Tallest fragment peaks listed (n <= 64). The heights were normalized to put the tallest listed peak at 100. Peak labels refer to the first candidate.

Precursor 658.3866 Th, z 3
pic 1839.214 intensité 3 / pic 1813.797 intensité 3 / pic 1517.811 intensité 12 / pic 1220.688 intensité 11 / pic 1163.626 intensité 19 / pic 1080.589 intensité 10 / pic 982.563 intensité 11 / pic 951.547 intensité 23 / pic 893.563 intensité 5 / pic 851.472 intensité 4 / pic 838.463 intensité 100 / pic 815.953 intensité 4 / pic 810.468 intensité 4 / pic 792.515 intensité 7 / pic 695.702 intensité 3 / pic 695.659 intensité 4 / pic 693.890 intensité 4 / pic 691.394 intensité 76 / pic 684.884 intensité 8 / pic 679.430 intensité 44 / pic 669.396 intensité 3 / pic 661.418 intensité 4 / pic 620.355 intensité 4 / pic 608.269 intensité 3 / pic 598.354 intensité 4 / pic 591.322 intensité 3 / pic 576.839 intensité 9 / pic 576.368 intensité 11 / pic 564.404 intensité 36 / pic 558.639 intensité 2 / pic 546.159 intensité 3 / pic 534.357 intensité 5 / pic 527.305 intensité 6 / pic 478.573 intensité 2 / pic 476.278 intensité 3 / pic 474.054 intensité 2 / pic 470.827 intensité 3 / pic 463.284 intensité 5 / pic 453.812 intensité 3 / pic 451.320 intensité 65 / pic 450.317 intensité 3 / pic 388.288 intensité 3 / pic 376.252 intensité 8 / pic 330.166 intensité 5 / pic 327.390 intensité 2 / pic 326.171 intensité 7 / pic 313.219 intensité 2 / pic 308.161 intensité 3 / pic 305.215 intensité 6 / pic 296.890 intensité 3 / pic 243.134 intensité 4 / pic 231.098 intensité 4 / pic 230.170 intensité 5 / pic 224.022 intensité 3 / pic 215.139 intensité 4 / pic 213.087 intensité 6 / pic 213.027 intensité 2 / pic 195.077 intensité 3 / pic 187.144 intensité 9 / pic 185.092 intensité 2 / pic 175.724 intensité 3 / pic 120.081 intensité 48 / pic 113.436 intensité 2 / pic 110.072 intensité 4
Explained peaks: 120.081: imm F, 187.144: int. TI-28, 213.087: int. ET-18, 215.139: int. TI, 231.098: int. ET, 243.134: int. LE, 305.215: tag ion, 330.166: int. TID, 376.252: b1, 451.320: y1, 463.284: b2, 564.404: y2, 576.368: b3, 661.418: y3-18, 679.430: y3, 691.394: b4, 792.515: y4, 810.468: a5, 838.463: b5, 893.563: y5, 951.547: b6, 1080.589: b7, 1163.626: b8-18
Suggested sequence: (+304.21)-ASLDFLETIDLK(+304.21), probability 99%
PTMs: a TMTpro tag on the N-terminus and a TMTpro tag on K12 | Theoretical neutral mass: 1972.1378 Da | Mass error: +0.1 ppm | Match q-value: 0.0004 | Order taken from the database: none

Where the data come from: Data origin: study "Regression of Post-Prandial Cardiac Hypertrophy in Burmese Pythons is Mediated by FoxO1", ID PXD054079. Biological source: Python bivittatus. Proteolytic enzyme: trypsin. Spectrometer: Q Exactive HF-X. Multiply charged fragments may be listed at their singly charged m/z, since the data were charge-deconvoluted.